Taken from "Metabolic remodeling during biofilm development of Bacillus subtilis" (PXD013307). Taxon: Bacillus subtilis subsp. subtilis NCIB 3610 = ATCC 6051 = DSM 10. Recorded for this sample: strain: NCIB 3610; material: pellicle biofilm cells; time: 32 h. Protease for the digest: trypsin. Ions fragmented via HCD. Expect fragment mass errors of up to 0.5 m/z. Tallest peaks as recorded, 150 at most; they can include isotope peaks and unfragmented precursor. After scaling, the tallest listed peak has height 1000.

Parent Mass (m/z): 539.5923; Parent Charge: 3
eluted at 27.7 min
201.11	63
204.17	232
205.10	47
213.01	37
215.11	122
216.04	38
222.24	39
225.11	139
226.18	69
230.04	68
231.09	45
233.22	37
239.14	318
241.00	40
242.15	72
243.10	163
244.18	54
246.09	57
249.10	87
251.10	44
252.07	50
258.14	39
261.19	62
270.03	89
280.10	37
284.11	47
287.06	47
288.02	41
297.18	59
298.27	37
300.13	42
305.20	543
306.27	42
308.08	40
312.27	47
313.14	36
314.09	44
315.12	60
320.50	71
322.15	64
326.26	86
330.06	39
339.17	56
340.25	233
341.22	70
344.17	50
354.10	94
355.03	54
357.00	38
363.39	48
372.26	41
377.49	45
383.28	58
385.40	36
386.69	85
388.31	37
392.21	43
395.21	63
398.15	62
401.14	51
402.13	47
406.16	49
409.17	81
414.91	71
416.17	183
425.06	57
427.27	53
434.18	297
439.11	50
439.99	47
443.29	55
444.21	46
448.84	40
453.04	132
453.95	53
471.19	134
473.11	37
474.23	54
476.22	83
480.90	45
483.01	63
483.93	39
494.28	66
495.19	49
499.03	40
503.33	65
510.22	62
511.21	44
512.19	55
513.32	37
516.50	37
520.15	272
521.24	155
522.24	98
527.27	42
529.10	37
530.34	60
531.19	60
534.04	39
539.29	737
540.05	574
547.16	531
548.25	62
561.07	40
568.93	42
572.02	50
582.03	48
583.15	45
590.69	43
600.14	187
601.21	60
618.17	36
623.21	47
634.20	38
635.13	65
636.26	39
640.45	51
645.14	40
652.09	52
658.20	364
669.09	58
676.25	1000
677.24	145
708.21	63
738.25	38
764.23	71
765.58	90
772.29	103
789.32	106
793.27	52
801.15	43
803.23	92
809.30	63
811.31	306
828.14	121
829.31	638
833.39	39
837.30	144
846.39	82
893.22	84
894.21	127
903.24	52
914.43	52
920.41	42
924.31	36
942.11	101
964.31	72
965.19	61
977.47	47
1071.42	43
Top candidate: THTMENGGIELETGK, probability 0.99
Monoisotopic mass: 1615.7512 Da | Precursor mass error: +2.4 ppm | Share of listed intensity explained: 30% | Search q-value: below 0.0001 | From protein: Pyruvate kinase (pyk, P80885) | Residues: 74-88 | Taxon: Bacillus subtilis | Neutral mass: 1615.755 Da
Ions assigned:
204.17 → y2
305.20 → y3
434.18 → y4
547.16 → y5
676.25 → y6
789.32 → y7
846.39 → y8
239.14 → b2
340.25 → b3
600.14 → b5
828.14 → b8
416.17 → y4-H2O
453.04 → b4-H2O
471.19 → b4 or b9(2+)
453.95 → b4-H2O iso1
548.25 → y5 iso1
601.21 → b5 iso1
677.24 → y6 iso1